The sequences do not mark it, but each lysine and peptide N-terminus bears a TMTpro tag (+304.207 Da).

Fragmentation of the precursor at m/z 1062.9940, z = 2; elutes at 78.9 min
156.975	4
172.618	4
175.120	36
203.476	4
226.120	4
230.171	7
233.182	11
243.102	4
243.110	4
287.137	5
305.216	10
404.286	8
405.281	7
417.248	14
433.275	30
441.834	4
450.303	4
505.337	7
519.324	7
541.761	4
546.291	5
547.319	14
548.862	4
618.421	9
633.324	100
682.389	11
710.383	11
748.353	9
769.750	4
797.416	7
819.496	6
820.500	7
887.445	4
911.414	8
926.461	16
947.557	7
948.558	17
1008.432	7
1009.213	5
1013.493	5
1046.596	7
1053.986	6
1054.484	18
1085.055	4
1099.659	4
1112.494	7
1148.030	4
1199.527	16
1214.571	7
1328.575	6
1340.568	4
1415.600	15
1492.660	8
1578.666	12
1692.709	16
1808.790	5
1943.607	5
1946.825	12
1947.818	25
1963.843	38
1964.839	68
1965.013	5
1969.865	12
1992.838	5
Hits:
  QNYSESSNYDSELER | firm, 99%
PTMs: only the fixed ones; Formula: C82[13C]7H134N22[15N]2O36; Calculated mass: 2123.9568 Da; Backbone bonds with an ion: 12 of 14; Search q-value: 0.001; Neutral mass: 2123.973 Da
Peak labels: 175.120 = y1 +R, 417.248 = y3 +LE, 546.291 = y4 +E, 633.324 = y5 +S, 748.353 = y6 +D, 911.414 = y7 +Y, 1112.494 = y9 +SN, 1199.527 = y10 +S, 1328.575 = y11 +E, 1415.600 = y12 +S, 1578.666 = y13 +Y, 1692.709 = y14 +N, 433.275 = b1 +Q, 547.319 = b2 +N, 710.383 = b3 +Y, 797.416 = b4 +S, 926.461 = b5 +E, 1013.493 = b6 +S, 1214.571 = b8 +SN, 1492.660 = b10 +YD, 287.137 = y2-NH3, 1008.432 = y8-NH3, 405.281 = a1, 519.324 = a2, 682.389 = a3, 1053.986 = precursor-H2O++, 1054.484 = precursor-NH3++, 305.216 = intact tag

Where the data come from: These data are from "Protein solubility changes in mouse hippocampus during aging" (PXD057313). The sample was prepared from Mus musculus. Sample details: run type: fraction series; material: hippocampus; fraction: 12. Proteins were digested with trypsin. MS2 spectra: HCD, acquired on Orbitrap Exploris 480.